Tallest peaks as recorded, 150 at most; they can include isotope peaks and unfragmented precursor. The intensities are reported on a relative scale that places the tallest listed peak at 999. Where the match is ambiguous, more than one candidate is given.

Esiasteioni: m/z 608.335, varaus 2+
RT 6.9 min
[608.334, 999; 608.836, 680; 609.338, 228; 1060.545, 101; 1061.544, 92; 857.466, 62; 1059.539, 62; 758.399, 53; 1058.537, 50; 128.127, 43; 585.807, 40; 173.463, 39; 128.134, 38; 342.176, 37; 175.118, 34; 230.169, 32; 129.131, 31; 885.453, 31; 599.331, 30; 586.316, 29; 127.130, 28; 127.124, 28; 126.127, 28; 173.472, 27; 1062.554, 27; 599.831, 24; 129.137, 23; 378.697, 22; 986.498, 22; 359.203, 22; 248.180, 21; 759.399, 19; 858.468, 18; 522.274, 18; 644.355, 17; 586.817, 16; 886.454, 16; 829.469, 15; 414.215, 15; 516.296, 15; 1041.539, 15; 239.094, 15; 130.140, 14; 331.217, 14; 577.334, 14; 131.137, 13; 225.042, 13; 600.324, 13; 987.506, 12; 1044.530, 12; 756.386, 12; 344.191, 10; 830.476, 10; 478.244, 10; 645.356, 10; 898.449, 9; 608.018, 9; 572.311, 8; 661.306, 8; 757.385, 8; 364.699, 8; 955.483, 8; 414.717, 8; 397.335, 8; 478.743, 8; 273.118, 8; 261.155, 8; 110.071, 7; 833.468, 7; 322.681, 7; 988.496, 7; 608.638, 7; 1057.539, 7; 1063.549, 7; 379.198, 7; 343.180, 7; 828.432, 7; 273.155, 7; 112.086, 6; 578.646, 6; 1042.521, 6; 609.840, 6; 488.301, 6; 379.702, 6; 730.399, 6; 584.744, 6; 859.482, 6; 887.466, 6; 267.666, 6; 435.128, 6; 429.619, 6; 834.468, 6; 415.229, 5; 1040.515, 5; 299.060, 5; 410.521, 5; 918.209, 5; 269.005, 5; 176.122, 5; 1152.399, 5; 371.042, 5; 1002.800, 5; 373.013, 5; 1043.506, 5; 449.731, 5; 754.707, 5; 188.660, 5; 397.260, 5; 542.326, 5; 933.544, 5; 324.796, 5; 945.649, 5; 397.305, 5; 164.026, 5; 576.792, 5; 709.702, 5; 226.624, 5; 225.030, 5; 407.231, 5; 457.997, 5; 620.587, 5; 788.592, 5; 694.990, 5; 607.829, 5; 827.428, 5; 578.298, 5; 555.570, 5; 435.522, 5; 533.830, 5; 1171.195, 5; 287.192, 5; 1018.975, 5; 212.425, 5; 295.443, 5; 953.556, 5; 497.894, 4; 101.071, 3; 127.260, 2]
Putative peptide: (tmt)-TGQQNVPSR (prob. 99%)
PTMs: a TMT 6/10/11-plex tag on the N-terminus | Intensity explained: 70% | Bond coverage: 7 of 8 | Organism: Chaetomium thermophilum | Precursor neutral mass: 1214.655 Da | Residues whose order the peaks leave open: P7-S8
Labelled peaks: 101.071 is imm. Q, 112.086 is imm. R-NH3, 126.127 is tag reporter, 127.124 is tag reporter, 127.130 is tag reporter, 128.127 is tag reporter, 128.134 is tag reporter, 129.131 is tag reporter, 129.137 is tag reporter, 130.140 is tag reporter, 131.137 is tag reporter, 175.118 is y1, 176.122 is y1 isotope, 230.169 is intact tag, 331.217 is b1, 342.176 is y3-NH3, 343.180 is y3-NH3 isotope, 359.203 is y3, 488.301 is a3, 516.296 is b3, 572.311 is y5, 599.331 is p-H2O 2+, 599.831 is p-H2O 2+ isotope, 608.334 is p 2+, 608.836 is p 2+ isotope, 609.338 is p 2+ 2nd isotope, 609.840 is p 2+ 3rd isotope, 644.355 is b4, 645.356 is b4 isotope, 730.399 is a5, 758.399 is b5, 759.399 is b5 isotope, 828.432 is y7, 829.469 is a6, 830.476 is a6 isotope, 857.466 is b6, 858.468 is b6 isotope, 885.453 is y8, 886.454 is y8 isotope

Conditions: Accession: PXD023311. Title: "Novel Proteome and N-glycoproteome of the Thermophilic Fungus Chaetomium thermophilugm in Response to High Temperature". The specimen is from Thermochaetoides thermophila. Sample conditions: strain: CGMCC 3.17990; material: mycelium; medium: CCM medium; time: 3 days growth; temperature: 30, 50 and 55 °C mixed in one TMT set; fraction: 4. Proteolysis: trypsin. For these measurements the instrument was Q Exactive Plus and fragmentation was done by HCD.